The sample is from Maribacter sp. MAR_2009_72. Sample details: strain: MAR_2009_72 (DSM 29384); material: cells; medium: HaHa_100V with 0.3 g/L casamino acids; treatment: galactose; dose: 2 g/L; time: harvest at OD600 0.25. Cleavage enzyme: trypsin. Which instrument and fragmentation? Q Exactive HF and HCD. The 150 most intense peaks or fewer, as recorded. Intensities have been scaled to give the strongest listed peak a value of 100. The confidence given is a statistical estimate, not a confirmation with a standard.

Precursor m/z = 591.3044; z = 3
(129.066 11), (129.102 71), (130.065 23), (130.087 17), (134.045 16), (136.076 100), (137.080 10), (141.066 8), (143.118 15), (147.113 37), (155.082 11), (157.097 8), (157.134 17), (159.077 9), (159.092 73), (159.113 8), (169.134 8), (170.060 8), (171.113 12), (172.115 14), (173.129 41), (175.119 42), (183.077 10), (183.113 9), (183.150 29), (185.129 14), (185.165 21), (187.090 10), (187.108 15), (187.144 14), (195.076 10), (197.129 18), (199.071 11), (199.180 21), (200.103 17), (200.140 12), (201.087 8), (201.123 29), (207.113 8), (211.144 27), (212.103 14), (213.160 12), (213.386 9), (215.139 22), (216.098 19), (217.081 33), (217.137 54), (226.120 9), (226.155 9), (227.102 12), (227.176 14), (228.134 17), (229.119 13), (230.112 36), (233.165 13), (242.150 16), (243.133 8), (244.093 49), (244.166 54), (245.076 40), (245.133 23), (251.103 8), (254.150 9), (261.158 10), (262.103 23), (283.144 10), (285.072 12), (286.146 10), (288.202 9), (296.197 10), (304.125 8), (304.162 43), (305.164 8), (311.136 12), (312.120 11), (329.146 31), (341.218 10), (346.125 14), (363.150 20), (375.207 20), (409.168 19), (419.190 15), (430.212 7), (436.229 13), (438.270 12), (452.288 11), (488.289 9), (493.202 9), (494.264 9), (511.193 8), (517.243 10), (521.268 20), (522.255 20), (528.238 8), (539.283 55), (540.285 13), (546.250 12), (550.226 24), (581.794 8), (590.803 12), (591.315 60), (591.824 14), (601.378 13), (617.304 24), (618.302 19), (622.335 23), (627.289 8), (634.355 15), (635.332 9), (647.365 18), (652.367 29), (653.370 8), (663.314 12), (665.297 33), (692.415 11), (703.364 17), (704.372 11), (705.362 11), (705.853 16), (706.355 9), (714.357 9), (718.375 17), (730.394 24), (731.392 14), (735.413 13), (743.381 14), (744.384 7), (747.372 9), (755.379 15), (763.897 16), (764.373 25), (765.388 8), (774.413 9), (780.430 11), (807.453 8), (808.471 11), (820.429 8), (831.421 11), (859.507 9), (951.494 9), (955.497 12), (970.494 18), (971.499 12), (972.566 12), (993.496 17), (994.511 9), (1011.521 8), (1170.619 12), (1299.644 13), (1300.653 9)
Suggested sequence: QAEPLIQSGSWVLTQD
P(correct): 90%
Molecular formula: C78H122N20O27 | Calculated mass: 1770.8788 Da | Precursor error: +7.1 ppm | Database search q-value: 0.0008
Ions assigned:
- 159.092: immonium W
- 539.283: b5
- 244.093: y2-H2O
- 245.076: y2-NH3
- 329.146: b3
- 652.367: b6
- 262.103: y2
- 363.150: y3
- 521.268: b5-H2O
- 522.255: b5-NH3
- 409.168: b4-NH3
- 993.496: b10-H2O
- 200.103: b2
- 134.045: y1
- 634.355: b6-H2O
- 346.125: y3-NH3
- 540.285: b5 isotope
- 311.136: b3-H2O
- 452.288: internal PLIQ
- 780.430: b7
- 312.120: b3-NH3
- 183.077: b2-NH3
- 1011.521: b10
- 653.370: b6 isotope
- 430.212: internal GSWV